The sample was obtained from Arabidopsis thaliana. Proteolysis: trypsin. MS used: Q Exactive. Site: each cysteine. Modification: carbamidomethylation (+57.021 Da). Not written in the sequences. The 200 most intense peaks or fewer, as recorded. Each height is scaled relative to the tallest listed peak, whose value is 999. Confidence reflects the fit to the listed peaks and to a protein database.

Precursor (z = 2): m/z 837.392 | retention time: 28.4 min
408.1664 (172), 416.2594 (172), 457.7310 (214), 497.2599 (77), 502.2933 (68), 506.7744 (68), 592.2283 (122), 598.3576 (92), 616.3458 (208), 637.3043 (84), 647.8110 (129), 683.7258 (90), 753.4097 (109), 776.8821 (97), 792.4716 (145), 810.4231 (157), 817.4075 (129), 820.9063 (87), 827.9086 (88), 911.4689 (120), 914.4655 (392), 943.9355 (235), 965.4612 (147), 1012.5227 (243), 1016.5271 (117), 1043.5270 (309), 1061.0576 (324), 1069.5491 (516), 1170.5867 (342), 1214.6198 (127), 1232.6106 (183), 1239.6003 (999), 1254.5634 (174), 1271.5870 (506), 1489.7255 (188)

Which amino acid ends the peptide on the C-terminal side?
The residue is arginine (R).

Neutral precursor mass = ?
1672.769 Da, i.e. (m/z − 1.00728) × 2.

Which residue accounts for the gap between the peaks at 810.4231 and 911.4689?
Between the peaks lies a gap of 101.0458, matching threonine (T), for which the residue mass is 101.0477.

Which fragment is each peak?
502.2933 [y(4)], 616.3458 [y(5)], 753.4097 [y(6)], 810.4231 [y(7)], 911.4689 [y(8)], 1012.5227 [y(9)], 1069.5491 [y(10)], 1170.5867 [y(11)]

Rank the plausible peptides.
EDVCTGTTGHNEVVR, fairly high, 90%

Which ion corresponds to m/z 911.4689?
The annotation at m/z 911.4689 is y(8), which stands for the last 8 residues (TGHNEVVR), charge 1+.

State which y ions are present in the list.
y4, y5, y6, y7, y8, y9, y10 and y11.

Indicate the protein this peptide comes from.
Peptide methionine sulfoxide reductase A4, chloroplastic (MSR4, P54150), residues 132 to 146; the same sequence is also encoded elsewhere (other genes: 2).

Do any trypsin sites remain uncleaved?
No missed sites.